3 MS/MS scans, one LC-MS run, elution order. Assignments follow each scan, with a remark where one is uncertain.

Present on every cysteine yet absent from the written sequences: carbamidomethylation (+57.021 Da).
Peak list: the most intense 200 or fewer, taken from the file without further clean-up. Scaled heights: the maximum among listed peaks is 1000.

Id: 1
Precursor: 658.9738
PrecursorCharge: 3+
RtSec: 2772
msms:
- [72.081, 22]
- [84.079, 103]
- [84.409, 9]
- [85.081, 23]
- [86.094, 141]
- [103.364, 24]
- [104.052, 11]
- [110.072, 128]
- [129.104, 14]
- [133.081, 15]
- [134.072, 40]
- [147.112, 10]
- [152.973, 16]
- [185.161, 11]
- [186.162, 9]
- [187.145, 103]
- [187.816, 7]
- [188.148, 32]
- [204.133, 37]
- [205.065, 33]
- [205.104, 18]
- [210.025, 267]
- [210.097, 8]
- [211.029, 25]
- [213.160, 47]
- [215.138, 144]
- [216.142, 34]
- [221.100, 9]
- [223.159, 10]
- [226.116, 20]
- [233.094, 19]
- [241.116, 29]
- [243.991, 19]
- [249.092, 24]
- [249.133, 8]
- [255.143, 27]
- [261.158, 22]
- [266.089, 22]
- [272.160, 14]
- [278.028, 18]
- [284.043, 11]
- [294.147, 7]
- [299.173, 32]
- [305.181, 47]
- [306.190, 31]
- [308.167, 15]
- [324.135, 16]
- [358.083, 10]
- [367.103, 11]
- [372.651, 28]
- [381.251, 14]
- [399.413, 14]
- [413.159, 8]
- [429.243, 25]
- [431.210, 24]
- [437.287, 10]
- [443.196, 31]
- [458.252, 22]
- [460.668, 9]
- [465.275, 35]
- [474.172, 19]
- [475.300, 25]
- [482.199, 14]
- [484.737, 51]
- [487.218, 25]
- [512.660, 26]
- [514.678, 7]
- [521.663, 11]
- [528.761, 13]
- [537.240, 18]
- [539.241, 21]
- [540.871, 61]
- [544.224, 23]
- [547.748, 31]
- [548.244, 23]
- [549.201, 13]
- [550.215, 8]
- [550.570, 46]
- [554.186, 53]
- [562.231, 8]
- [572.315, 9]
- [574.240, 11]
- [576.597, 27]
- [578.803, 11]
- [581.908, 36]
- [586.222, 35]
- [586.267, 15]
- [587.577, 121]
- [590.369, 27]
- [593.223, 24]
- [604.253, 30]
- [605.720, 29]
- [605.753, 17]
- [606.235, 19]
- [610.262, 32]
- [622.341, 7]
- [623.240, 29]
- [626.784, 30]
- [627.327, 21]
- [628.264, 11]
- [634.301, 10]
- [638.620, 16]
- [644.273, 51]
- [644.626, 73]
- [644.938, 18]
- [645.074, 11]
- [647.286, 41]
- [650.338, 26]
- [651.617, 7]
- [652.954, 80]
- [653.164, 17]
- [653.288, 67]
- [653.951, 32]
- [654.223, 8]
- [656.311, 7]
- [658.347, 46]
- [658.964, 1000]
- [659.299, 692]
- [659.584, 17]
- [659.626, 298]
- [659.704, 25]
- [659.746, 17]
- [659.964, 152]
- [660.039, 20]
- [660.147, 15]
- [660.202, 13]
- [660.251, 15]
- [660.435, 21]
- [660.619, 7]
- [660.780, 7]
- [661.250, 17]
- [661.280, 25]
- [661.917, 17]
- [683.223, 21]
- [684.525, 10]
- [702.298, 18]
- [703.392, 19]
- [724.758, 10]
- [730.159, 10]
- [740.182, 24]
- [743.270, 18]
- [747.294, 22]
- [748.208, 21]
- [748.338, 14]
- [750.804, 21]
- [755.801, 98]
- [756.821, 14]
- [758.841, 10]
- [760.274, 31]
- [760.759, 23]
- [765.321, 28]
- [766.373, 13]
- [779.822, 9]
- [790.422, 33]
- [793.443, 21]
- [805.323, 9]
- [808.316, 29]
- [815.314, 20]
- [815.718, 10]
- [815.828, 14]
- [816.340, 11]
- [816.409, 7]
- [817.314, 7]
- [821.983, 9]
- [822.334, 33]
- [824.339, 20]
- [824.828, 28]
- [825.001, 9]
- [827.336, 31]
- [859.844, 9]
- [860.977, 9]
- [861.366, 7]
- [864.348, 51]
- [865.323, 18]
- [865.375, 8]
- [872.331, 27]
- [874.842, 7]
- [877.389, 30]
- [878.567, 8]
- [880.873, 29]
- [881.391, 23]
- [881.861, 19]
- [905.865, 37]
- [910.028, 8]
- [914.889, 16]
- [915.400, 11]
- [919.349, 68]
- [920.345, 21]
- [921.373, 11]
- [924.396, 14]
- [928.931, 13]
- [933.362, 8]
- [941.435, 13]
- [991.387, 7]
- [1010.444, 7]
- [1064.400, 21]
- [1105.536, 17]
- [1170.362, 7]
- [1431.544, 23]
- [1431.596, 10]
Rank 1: TLIHGEDDEHSLDGITGK, carrying a potassium ion in place of a proton (+37.956 Da) at an undetermined site
Match probability: 0.90
Lower-ranked matches: none in contention
Taxon: Haloferax mediterranei
Peak assignments: 147.112 y1, 204.133 y2, 305.181 y3, 703.392 y7, 790.422 y8, 528.761 y10^2+, 755.801 y14^2+, 824.339 y15^2+, 880.873 y16^2+, 215.138 b2, 465.275 b4, 766.373 b7, 919.349 b8, 593.223 b10^2+, 750.804 b13^2+, 914.889 b17^2+, 458.252 y5-NH3, 747.294 y14-NH3^2+, 815.314 y15-H2O^2+, 815.828 y15-NH3^2+, 905.865 b17-H2O^2+, 187.145 a2, 437.287 a4, 652.954 precursor-H2O^3+, 658.964 precursor^3+, 272.160 int. GIT, 308.167 int. IHG, 84.079 K-NH3 immonium, 86.094 L/I immonium, 110.072 H immonium, 85.081 K-NH3 immonium iso1, 188.148 a2 iso1, 216.142 b2 iso1, 653.288 precursor-H2O^3+ iso1, 659.299 precursor^3+ iso1, 920.345 b8 iso1

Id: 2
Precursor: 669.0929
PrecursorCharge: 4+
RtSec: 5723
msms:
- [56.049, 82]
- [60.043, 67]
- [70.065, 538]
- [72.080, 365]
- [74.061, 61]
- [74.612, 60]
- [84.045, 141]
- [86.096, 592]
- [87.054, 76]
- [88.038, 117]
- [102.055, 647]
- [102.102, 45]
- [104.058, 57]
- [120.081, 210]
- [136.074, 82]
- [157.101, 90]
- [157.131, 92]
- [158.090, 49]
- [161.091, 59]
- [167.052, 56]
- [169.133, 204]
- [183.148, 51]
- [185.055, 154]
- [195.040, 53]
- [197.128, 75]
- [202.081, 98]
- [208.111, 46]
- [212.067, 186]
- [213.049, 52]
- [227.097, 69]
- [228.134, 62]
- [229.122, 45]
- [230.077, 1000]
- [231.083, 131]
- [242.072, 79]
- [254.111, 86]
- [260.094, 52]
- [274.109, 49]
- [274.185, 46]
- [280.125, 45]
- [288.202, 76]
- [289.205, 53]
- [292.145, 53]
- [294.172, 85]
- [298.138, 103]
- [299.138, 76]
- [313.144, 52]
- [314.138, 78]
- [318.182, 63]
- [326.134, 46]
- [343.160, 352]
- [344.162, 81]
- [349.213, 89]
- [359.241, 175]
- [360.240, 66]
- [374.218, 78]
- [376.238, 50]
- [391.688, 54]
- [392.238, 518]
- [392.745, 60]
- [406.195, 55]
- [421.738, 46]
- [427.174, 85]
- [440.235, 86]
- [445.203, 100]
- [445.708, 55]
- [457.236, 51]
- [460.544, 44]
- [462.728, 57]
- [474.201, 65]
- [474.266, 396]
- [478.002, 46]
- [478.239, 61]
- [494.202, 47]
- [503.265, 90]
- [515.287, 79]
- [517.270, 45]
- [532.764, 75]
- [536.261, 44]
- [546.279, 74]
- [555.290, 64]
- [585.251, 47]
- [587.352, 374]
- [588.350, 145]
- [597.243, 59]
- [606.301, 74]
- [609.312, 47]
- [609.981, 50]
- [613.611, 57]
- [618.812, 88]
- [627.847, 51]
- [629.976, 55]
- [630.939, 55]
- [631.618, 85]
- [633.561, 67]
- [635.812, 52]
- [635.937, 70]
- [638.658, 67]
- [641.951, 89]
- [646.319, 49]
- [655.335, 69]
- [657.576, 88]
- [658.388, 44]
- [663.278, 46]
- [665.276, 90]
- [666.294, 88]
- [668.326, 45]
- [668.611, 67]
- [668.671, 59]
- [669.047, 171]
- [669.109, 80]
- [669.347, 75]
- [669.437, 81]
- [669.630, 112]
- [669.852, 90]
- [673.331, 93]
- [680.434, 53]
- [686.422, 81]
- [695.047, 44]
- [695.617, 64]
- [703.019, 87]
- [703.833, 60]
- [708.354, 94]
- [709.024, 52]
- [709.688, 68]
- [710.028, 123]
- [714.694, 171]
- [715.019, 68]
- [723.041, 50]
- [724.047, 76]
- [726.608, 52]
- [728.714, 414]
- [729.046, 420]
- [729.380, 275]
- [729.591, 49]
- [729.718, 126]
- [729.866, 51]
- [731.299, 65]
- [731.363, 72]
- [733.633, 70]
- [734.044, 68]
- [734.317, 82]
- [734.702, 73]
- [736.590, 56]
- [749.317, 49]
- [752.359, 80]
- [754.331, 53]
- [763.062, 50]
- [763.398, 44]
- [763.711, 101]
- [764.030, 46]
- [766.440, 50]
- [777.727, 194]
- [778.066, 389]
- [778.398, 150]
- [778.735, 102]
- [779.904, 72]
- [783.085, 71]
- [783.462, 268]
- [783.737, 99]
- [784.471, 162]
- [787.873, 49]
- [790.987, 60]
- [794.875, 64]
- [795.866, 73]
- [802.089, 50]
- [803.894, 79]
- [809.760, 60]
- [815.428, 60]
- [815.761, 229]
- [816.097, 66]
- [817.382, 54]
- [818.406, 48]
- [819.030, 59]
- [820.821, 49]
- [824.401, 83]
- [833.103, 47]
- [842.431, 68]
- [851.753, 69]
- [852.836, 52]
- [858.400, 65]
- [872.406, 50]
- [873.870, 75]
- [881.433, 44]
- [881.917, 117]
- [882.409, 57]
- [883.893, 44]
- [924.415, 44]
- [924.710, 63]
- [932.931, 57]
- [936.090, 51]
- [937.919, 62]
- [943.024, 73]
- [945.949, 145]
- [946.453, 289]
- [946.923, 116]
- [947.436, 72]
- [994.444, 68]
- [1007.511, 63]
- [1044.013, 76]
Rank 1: DNLFGPVGDRPITVEEEPVLDAIR, carrying a sodium ion in place of a proton (+21.982 Da) at an undetermined site
Match probability: 0.40
Lower-ranked matches: another sequence or form (0.60)
Peak assignments: 288.202 y2, 359.241 y3, 474.266 y4, 587.352 y5, 686.422 y6, 783.462 y7, 392.238 y7^2+, 646.319 y11^2+, 728.714 y20^3+, 777.727 y21^3+, 815.428 y22^3+, 230.077 b2, 343.160 b3, 536.261 b10^2+, 881.433 b16^2+, 945.949 b17^2+, 1044.013 b19^2+, 158.090 y1-NH3, 457.236 y4-NH3, 229.122 y4-NH3^2+, 766.440 y7-NH3, 212.067 b2-H2O, 213.049 b2-NH3, 326.134 b3-NH3, 872.406 b16-H2O^2+, 88.038 a1, 202.081 a2, 169.133 int. PV-CO, 197.128 int. PV, 228.134 int. NL, 318.182 int. LFG, 70.065 P immonium, 72.080 V immonium, 74.061 T immonium, 84.045 E-H2O immonium, 86.096 L/I immonium, 102.055 E immonium, 120.081 F immonium, 231.083 b2 iso1, 344.162 b3 iso1, 588.350 y5 iso1, 729.046 y20^3+ iso1, 729.380 y20^3+ iso2, 729.718 y20^3+ iso3, 778.066 y21^3+ iso1, 778.398 y21^3+ iso2, 778.735 y21^3+ iso3, 784.471 y7 iso1, 946.453 b17^2+ iso1

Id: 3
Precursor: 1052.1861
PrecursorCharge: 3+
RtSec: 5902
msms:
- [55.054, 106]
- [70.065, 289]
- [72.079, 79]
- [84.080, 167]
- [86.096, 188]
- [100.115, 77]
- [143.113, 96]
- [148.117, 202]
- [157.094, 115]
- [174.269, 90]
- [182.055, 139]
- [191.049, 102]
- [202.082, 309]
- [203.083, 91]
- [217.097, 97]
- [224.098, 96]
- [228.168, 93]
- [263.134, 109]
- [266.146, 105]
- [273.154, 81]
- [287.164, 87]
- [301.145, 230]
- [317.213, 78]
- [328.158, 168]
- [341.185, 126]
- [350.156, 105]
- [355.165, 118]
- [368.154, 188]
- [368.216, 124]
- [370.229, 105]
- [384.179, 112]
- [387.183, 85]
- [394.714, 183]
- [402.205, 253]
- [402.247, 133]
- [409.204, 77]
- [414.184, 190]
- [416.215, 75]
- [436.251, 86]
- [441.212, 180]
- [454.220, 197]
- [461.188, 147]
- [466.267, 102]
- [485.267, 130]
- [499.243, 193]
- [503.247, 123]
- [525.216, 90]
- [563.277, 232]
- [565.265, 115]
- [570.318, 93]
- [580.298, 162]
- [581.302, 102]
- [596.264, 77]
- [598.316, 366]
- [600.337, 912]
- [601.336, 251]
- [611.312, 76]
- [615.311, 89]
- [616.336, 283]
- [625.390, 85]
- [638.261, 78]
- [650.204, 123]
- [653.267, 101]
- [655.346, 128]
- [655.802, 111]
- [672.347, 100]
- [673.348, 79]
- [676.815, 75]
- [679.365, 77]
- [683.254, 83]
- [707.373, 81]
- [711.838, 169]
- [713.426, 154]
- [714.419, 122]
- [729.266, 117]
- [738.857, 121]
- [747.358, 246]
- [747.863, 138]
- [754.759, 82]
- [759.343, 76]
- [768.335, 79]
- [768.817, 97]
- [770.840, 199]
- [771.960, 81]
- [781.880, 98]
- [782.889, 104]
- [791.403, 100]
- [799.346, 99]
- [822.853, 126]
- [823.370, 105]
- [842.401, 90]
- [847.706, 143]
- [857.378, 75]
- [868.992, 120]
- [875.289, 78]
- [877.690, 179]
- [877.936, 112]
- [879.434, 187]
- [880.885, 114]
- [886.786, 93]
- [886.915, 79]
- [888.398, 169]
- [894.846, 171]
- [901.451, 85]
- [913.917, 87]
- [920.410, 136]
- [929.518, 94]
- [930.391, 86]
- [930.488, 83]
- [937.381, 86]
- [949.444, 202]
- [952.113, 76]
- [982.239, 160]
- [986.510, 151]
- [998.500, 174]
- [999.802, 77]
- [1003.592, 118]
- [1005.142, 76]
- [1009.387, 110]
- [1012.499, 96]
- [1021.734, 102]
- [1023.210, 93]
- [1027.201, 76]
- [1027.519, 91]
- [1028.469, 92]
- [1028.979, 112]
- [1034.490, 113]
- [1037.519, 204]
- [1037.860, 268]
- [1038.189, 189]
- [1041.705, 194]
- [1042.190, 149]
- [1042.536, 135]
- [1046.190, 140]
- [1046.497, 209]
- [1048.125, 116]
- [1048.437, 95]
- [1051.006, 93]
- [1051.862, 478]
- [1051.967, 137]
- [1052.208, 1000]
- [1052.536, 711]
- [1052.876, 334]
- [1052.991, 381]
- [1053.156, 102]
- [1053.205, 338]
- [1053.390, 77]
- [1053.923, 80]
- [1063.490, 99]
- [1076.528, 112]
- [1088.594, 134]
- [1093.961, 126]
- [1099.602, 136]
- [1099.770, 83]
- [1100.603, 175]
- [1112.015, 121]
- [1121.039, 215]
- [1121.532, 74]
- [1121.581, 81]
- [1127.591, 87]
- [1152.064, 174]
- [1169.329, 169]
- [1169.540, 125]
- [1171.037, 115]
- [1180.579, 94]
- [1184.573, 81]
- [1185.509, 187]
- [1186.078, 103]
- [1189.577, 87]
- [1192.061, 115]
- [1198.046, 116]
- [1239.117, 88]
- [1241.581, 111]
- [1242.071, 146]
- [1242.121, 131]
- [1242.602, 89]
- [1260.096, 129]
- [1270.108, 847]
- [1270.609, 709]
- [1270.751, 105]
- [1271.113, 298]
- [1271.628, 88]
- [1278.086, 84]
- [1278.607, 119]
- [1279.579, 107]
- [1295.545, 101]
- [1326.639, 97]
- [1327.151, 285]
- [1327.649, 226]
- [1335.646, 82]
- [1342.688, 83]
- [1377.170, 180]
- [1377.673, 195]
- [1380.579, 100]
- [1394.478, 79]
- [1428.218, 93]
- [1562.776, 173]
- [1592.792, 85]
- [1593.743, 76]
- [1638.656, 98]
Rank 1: no peptide assigned

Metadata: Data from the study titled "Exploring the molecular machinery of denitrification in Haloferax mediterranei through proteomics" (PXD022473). The sample was prepared from Haloferax mediterranei ATCC 33500. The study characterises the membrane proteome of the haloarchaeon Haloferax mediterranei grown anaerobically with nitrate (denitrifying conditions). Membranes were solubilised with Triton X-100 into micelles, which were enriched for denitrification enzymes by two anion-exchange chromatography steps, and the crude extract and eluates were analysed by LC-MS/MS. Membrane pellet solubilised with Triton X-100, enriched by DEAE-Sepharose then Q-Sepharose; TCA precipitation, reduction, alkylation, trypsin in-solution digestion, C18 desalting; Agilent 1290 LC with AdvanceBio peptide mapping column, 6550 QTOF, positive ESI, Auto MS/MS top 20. Conditions of this sample: strain: R-4 (ATCC 33500); material: membrane fraction (detergent micelles); genotype: wild type; treatment: anaerobic with 50 mM nitrate (denitrifying); time: 6 days anaerobic incubation; medium: 20% salt water with 0.5% yeast extract; extract: Triton X-100 solubilised membrane proteins; method: reversed-phase peptide LC, positive ESI QTOF, Auto MS/MS. Digestion enzyme: trypsin. The method of fragmentation was CID.